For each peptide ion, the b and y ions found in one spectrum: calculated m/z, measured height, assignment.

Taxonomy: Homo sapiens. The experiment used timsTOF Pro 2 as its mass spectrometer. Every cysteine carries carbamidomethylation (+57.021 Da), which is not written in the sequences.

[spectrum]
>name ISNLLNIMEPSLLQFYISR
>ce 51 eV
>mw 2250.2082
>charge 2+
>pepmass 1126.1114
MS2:
(768.461,100) b7
(1125.597,95) b10
(1028.544,64) b9
(813.425,54) y6
(655.377,52) b6
(1352.721,51) y11
(1126.625,50) y9
(1223.678,47) y10
(1483.761,47) y12
(428.250,46) b4
(899.502,40) b8
(541.334,39) b5
(926.509,33) y7
(375.235,31) y3
(1039.594,17) y8
(1325.713,7) b12

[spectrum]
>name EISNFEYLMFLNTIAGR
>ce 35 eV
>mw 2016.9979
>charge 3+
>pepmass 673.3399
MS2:
(631.352,100) y6
(1298.693,80) y11
(883.383,70) b7
(744.436,70) y7
(1274.576,68) b10
(416.262,59) y4
(891.505,54) y8
(517.309,50) y5
(720.320,46) b6
(1022.545,43) y9

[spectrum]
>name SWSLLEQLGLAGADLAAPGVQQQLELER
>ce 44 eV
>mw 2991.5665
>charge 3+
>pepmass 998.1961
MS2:
(546.288,100) y4
(648.849,59) y11²⁺
(587.319,51) b5
(869.460,51) y16²⁺
(684.367,51) y12²⁺
(844.420,51) b7
(1075.084,51) y21²⁺
(1018.542,49) y20²⁺
(1203.635,42) y23²⁺
(787.431,40) y6
(1260.177,40) y24²⁺
(933.489,39) y18²⁺
(915.489,37) y7
(716.361,35) b6
(1199.638,35) y10
(1438.765,31) y13
(1198.647,30) b11
(1296.691,25) y11
(1043.548,25) y8
(1127.609,21) b10
(474.235,15) b4
(1441.732,13) b14
(659.372,12) y5
(957.504,7) b8
(1367.728,6) y12

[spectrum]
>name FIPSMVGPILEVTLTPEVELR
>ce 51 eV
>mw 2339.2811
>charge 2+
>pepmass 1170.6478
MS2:
(732.375,100) b7
(261.160,88) b2
(358.213,87) b3
(1057.589,85) y9
(576.285,81) b5
(956.541,78) y8
(675.353,71) b6
(417.246,66) y3
(742.409,55) y6
(1598.886,51) b15
(516.314,48) y4
(1156.657,48) y10
(829.428,44) b8
(942.512,44) b9
(1055.596,41) b10
(1285.700,31) y11
(843.457,27) y7
(1283.707,24) b12
(1665.942,23) y15
(1398.784,8) y12

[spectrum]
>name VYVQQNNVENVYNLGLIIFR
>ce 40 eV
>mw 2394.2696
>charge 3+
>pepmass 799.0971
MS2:
(718.461,100) y6
(1108.651,49) y9
(945.588,44) y8
(263.139,41) b2
(846.410,30) b7
(661.440,25) y5
(618.325,22) b5
(548.355,21) y4
(732.367,19) b6
(945.479,19) b8
(554.829,18) y9²⁺
(831.545,18) y7
(322.187,13) y2
(435.271,13) y3
(604.364,13) y10²⁺
(1287.633,13) b11
(362.207,11) b3
(1188.564,11) b10
(490.266,10) b4
(1450.805,9) y12
(1321.763,9) y11
(1549.874,6) y13
(1074.521,5) b9
(1207.720,4) y10

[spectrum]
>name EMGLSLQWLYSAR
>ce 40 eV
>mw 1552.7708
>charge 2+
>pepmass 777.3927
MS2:
(518.228,100) b5
(333.188,76) y3
(759.371,74) b7
(609.336,66) y5
(1123.589,57) y9
(318.112,53) b3
(923.473,51) y7
(795.415,27) y6
(496.251,18) y4
(1036.557,17) y8

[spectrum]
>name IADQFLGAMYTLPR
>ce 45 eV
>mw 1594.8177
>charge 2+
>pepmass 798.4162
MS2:
(908.466,100) y8
(1021.550,66) y9
(272.172,44) y2
(428.214,34) b4
(816.425,30) b8
(780.407,29) y6
(851.444,21) y7
(649.367,20) y5
(947.466,15) b9
(300.155,15) b3
(688.366,14) b6
(1296.677,14) y11
(486.303,13) y4
(385.256,13) y3
(1482.741,12) y13
(745.388,11) b7
(1168.618,11) y10
(575.282,10) b5
(1411.704,4) y12

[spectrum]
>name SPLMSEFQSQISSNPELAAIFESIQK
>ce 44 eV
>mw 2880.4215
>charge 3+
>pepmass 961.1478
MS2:
(673.372,100) y12²⁺
(1006.557,88) y9
(751.398,63) y6
(730.393,62) y13²⁺
(275.171,53) y2
(604.330,52) y5
(1335.625,52) b12
(429.217,48) b4
(1248.593,45) b11
(475.287,44) y4
(560.324,40) y10²⁺
(645.291,39) b6
(1119.641,37) y10
(935.520,33) y8
(298.176,32) b3
(792.360,31) b7
(1135.509,29) b10
(1248.683,27) y11
(920.418,25) b8
(1422.657,24) b13
(1345.736,19) y12
(864.483,18) y7
(1007.450,18) b9

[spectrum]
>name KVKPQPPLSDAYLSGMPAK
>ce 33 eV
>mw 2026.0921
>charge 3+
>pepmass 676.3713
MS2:
(675.342,100) y13²⁺
(352.194,82) y7²⁺
(723.869,79) y14²⁺
(581.335,75) b11²⁺
(975.599,62) b9
(590.297,59) y6
(866.444,56) y8
(937.481,55) y9
(503.265,54) y5
(703.381,52) y7
(836.424,49) y16²⁺
(446.243,47) y4
(1161.663,36) b11
(1437.810,28) b13
(905.482,8) b17²⁺

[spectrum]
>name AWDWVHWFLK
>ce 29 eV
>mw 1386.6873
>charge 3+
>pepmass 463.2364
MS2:
(730.404,100) y5
(365.705,73) y5²⁺
(565.793,72) y8²⁺
(593.345,68) y4
(260.197,48) y2
(829.472,48) y6
(407.265,44) y3
(1130.578,28) y8
(1015.551,23) y7

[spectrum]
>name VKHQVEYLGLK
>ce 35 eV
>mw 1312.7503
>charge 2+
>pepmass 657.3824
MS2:
(721.399,100) b6
(1167.652,96) b10
(722.408,90) y6
(884.462,68) b7
(493.288,60) b4
(821.477,54) y7
(949.535,50) y8
(1086.594,50) y9
(1054.568,40) b9
(592.357,37) b5